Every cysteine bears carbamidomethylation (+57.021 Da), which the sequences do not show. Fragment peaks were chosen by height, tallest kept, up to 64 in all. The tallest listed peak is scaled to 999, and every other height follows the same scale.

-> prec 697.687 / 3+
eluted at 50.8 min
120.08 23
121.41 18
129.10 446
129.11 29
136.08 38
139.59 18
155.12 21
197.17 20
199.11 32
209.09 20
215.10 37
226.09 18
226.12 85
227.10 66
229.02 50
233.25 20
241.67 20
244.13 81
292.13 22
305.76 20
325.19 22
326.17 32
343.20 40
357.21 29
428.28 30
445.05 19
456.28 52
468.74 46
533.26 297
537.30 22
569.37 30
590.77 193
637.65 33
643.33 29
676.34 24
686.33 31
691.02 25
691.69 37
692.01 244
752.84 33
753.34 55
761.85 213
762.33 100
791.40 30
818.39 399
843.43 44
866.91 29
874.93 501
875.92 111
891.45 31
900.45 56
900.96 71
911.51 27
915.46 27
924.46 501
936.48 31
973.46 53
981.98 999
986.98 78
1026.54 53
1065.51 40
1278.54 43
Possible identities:
#1 KDVLLQVDDERRNAEQY 0.99
Formula: C88H143N27O32; Theoretical neutral mass: 2090.0392 Da; Intensity explained: 74%; Protein match: Myosin-9 (MYH9, P35579); Residues: 1845-1861; Protein's organism: Homo sapiens; Observed mass: 2090.039 Da; Order not fixed by the main ion series: Q6-D8, R11-E15, Q16-Y17
Fragment matches:
m/z 981.98: y16++
m/z 874.93: y14++
m/z 924.46: y15++
m/z 818.39: y13++
m/z 533.26: y8++
m/z 692.01: prec-NH3+++
m/z 761.85: y12++
m/z 590.77: y9++
m/z 226.12: b2-H2O
m/z 244.13: b2
m/z 227.10: b2-NH3
m/z 753.34: y12-NH3++
m/z 973.46: y16-NH3++
m/z 1026.54: b9
m/z 456.28: b4
m/z 468.74: y7++
m/z 1278.54: y10-NH3
m/z 343.20: b3
m/z 1065.51: y8
m/z 136.08: immonium Y
m/z 215.10: internal-DV
m/z 691.69: prec-H2O+++
m/z 752.84: y12-H2O++
m/z 326.17: b3-NH3
m/z 891.45: b15++
m/z 569.37: b5
m/z 129.11: immonium R
m/z 915.46: y15-H2O++
m/z 911.51: b8
m/z 292.13: y2-H2O
m/z 325.19: b3-H2O

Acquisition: This sample is of Homo sapiens origin. The sample: material: frontal cortex; clinical group: Alzheimer's disease. For digestion, Lys-N was used. Acquisition: HCD on Orbitrap Eclipse.